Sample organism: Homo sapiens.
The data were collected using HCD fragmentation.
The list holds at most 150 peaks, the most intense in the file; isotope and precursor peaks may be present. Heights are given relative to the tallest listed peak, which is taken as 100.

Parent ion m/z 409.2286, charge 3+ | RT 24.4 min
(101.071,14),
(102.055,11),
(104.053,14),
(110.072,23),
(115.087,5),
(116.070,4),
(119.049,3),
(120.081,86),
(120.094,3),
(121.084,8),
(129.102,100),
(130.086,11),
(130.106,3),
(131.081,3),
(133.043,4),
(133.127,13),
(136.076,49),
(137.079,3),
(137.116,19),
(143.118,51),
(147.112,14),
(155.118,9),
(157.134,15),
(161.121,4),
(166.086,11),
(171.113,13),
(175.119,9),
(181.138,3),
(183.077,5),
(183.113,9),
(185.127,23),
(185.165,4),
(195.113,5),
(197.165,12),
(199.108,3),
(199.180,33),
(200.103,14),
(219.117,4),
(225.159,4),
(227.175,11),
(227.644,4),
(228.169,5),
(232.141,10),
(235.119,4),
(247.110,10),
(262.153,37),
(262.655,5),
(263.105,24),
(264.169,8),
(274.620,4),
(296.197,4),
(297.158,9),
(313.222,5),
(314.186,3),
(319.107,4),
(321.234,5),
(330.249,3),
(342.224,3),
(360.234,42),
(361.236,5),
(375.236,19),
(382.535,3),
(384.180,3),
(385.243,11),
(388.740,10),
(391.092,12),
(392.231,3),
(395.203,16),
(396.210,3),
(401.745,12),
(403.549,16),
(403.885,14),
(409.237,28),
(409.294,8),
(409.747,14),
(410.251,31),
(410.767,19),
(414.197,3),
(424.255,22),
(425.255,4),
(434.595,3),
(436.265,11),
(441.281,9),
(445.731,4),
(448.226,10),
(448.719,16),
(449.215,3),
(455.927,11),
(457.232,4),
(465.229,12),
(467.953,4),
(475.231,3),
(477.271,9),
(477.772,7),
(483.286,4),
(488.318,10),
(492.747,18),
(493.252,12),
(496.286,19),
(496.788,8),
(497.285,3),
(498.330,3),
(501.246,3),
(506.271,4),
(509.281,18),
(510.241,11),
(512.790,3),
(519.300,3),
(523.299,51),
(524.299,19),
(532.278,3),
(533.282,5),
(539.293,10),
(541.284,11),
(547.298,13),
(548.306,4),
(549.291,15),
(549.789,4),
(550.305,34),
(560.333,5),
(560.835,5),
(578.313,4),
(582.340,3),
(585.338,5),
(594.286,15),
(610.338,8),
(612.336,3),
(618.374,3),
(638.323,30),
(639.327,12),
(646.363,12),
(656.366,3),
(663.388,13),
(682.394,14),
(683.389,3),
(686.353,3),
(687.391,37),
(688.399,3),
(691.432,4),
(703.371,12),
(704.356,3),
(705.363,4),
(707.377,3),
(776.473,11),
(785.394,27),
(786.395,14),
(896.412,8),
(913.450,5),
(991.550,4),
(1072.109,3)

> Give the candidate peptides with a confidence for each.
#1 KLAQFDYGRK	confident

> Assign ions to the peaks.
y1 = 147.112; y3 = 360.234; y4 = 523.299; y4^2+ = 262.153; y5 = 638.323; y6 = 785.394; y7 = 913.450; y7^2+ = 457.232; y8^2+ = 492.747; y9^2+ = 549.291; b3 = 313.222; b4 = 441.281; b6 = 703.371; y1-H2O = 129.102; y1-NH3 = 130.086; y3-H2O = 342.224; y4-NH3 = 506.271; y7-H2O^2+ = 448.226; y7-NH3^2+ = 448.719; b2-NH3 = 225.159; b3-NH3 = 296.197; b4-NH3 = 424.255; b6-NH3 = 686.353; precursor-NH3^3+ = 403.549; imm. Q = 101.071; imm. F = 120.081; imm. Y = 136.076; imm. F 13C = 121.084; y1-H2O 13C = 130.106; imm. Y 13C = 137.079; y4^2+ 13C = 262.655; y3 13C = 361.236; precursor-NH3^3+ 13C = 403.885; b4-NH3 13C = 425.255; y8^2+ 13C = 493.252; y4 13C = 524.299; y9^2+ 13C = 549.789; y5 13C = 639.327; y6 13C = 786.395

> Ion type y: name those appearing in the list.
y1, y3, y4, y5, y6, y7, y8 and y9.

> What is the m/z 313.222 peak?
m/z 313.222 = b3; the first 3 residues (KLA), charge 1+.

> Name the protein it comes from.
ATPase family AAA domain-containing protein 3A (ATAD3A, Q9NVI7), residues 505 to 514; number of other genes with the same peptide: 2.

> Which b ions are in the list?
b3, b4 and b6.